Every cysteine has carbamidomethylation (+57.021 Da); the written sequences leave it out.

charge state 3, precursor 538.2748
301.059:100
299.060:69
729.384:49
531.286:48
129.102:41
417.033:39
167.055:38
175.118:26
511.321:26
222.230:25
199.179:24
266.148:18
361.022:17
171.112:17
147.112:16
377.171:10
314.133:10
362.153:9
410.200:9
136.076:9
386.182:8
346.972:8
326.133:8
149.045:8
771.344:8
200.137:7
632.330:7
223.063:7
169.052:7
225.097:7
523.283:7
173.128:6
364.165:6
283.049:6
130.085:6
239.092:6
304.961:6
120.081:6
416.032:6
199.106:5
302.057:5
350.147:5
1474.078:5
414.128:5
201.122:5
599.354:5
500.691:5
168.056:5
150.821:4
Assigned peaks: y(1) +R at 175.118, y(5) at 531.286, y(5)(2+) at 266.148, y(6) +T at 632.330, y(7) +P at 729.384, b(2) +HS at 225.097, b(3) +H at 362.153, b(7) at 771.344, b(7)(2+) at 386.182, b(7)-H2O(2+) at 377.171, internal-PPTN at 410.200, internal-PPTNL at 523.283
Sequence: HSHPPTNLPTPASTR
Assignment confidence: firm, 99%
PTMs: none | Chemical formula: C69H109N23O22 | Calculated mass: 1611.8118 Da | Share of listed intensity explained: 27% | Protein match: Ligand dependent nuclear receptor corepressor (Lcor, A0A571BF12) | Location: 1446-1460 | Neutral mass: 1611.803 Da | Order not fixed by the main ion series: H1-S2, P4-N7, P11-T14

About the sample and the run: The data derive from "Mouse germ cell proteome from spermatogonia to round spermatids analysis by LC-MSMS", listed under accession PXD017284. The sample is from Mus musculus. The sample: material: male germ cells; fraction: fraction 3. Cleaved with trypsin. MS/MS on Q Exactive HF, fragmentation by HCD.